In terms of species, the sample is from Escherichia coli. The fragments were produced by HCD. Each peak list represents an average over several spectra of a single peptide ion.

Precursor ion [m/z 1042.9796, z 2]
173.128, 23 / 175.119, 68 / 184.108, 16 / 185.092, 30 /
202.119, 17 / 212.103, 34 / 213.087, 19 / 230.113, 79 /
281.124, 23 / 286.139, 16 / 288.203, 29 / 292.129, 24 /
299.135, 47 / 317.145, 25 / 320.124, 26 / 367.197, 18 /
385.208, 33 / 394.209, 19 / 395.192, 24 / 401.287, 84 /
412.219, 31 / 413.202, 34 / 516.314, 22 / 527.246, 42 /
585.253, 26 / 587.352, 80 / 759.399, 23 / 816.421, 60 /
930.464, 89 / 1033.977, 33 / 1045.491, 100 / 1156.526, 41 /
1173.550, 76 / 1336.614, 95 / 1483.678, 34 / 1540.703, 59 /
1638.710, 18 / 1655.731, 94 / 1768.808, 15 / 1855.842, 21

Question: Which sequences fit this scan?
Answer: QTSLN(deam)GFYQDNGGDADLLR
Confidence: 99%

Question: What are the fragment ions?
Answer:
mz,ion
175.12,y(1)+ +R
288.20,y(2)+ +L
401.29,y(3)+ +L
516.31,y(4)+ +D
587.35,y(5)+ +A
759.40,y(7)+ +GD
816.42,y(8)+ +G
930.46,y(9)+ +N
1045.49,y(10)+ +D
1173.55,y(11)+ +Q
1336.61,y(12)+ +Y
1483.68,y(13)+ +F
1540.70,y(14)+ +G
1655.73,y(15)+ +N(deam)
1768.81,y(16)+ +L
1855.84,y(17)+ +S
230.11,b(2)+ +QT
317.15,b(3)+ +S
1156.53,y(11)-NH3+
1638.71,y(15)-NH3+
212.10,b(2)-H2O+
213.09,b(2)-NH3+
299.14,b(3)-H2O+
412.22,b(4)-H2O+
413.20,b(4)-NH3+
527.25,b(5)-H2O+
585.25,b(6)-NH3+
202.12,a(2)+
1033.98,precursor-H2O++
286.14,internal-LN(deam)G
292.13,internal-YQ
320.12,internal-N(deam)GF

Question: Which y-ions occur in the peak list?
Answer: y1, y2, y3, y4, y5, y7, y8, y9, y10, y11, y12, y13, y14, y15, y16 and y17.

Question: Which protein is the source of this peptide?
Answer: Cell division protein ZapD (zapD, P36680), residues 184 to 202.

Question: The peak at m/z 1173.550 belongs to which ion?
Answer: You are looking at y(11)+ at m/z 1173.550, which corresponds to the last 11 residues (QDNGGDADLLR), charge 1+.